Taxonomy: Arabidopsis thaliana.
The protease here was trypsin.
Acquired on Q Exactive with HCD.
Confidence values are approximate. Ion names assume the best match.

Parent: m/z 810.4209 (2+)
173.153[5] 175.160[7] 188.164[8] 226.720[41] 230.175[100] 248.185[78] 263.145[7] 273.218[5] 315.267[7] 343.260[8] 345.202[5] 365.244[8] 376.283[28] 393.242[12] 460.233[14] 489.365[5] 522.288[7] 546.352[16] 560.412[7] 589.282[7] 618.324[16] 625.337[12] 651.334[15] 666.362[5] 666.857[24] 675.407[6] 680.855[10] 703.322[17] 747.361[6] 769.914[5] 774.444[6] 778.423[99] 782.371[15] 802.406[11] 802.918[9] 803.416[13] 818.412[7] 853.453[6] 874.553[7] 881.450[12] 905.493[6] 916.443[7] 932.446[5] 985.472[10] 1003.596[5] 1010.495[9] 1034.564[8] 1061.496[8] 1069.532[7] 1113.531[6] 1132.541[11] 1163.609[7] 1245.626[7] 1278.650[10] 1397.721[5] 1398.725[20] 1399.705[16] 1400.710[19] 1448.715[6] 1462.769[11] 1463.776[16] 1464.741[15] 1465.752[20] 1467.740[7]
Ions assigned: intact tag = 230.18, a1 = 365.24, y1 = 376.28, b1 = 393.24, b2 = 522.29, y3-CH4SO = 546.35, b3 = 651.33, y4-CH4SO = 675.41, precursor-CH4SO(2+) = 778.42, b4 = 782.37, a5 = 853.45, b5 = 881.45, b6 = 1010.50, y7-CH4SO = 1034.56, y8-CH4SO = 1163.61
Peptide: (tmt)-YEEMVESM(ox)K(tmt)
Confidence: highly likely
Theoretical neutral mass: 1618.7988 Da; Matched intensity: 38%; Bonds covered: 7 of 8; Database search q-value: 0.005
Probable second peptide in the scan: (tmt)-IC(cam)DEANEAIK(tmt)/2 at m/z 810.95, with y2 = 489.37, y3 = 560.41, b3 = 618.32, b4 = 747.36, b5 = 818.41, b6 = 932.45, y7 = 1003.60, b7 = 1061.50, b8 = 1132.54, b9 = 1245.63, y9 = 1278.65